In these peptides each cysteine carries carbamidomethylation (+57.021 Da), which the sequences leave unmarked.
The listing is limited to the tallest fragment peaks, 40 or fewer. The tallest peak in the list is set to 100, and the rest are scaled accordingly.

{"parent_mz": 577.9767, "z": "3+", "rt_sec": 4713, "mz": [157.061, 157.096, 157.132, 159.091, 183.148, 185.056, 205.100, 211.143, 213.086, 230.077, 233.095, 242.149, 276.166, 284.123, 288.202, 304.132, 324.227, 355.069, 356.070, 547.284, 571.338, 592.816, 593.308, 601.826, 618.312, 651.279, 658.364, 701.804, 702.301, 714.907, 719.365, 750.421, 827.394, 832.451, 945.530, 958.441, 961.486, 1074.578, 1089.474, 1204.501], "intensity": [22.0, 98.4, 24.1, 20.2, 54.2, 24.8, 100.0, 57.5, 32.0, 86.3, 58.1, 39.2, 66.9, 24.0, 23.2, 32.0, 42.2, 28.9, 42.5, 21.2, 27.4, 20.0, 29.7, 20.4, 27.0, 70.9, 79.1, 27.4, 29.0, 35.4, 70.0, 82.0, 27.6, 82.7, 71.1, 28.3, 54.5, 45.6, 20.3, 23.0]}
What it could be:
  TMAILQIESEKAELR (prob. 0.99)
Elemental formula: C74H130N20O25S | Explained intensity: 37% | Bonds covered: 7 of 14 | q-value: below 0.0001 | Order taken from the database: T1-M2, S9-E13, L14-R15
Fragment annotation:
* 205.100 = a2
* 832.451 = y7
* 750.421 = y13++
* 658.364 = b6
* 233.095 = b2
* 961.486 = y8
* 1074.578 = y9
* 714.907 = y12++
* 304.132 = b3
* 593.308 = y10-NH3++
* 288.202 = y2
* 601.826 = y10++
* 592.816 = y10-H2O++

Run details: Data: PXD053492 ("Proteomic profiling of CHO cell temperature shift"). Taxonomy: Cricetulus griseus. Sample details: strain: CHO-K1 (monoclonal antibody producing); material: cells; medium: SFM-II; treatment: temperature shift to 31 °C. The protein sample was treated with trypsin for digestion. MS2 spectra: HCD, acquired on Orbitrap Eclipse.